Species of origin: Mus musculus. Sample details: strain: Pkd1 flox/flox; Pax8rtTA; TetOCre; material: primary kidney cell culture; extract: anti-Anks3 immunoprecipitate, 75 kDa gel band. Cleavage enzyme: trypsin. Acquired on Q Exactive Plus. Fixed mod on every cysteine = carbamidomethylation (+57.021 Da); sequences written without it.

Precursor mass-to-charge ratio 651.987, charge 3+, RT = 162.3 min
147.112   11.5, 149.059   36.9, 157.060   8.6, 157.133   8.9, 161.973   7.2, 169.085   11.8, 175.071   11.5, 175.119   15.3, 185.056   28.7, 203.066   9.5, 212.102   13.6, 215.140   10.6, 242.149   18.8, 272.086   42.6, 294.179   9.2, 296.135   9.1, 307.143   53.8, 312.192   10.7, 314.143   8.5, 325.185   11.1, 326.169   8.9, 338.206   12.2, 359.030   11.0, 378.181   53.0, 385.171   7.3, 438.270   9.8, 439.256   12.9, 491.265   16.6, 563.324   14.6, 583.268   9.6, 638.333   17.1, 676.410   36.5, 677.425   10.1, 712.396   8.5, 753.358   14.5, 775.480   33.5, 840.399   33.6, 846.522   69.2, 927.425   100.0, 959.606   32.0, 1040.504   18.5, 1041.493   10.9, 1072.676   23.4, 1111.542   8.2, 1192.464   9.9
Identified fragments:
| m/z | ion |
|---|---|
| 147.11 | y1 +K |
| 307.14 | y2 +C |
| 378.18 | y3 +A |
| 491.27 | y4 +L |
| 638.33 | y5 +F |
| 753.36 | y6 +D |
| 840.40 | y7 +S |
| 927.43 | y8 +S |
| 1040.50 | y9 +L |
| 1111.54 | y10 +A |
| 203.07 | b2 +DS |
| 185.06 | b2-H2O |
| 272.09 | b3-H2O |
| 583.27 | b6-H2O |
| 175.07 | a2 |
| 215.14 | int. TL |
| 294.18 | int. PTL-H2O |
| 312.19 | int. PTL |
Matches:
1) DSSPTLLEALSSDFLACK | 0.99
Mods: only the fixed ones | Formula: C84H136N20O31S | Monoisotopic mass: 1952.9401 Da | Matched intensity: 50% | Backbone bonds with an ion: 11 of 17 | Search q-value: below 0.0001 | Source protein: E3 ubiquitin-protein ligase TRIM56 (Trim56, A0A0R4J0Q6) | Organism: Mus musculus | Precursor neutral mass: 1952.939 Da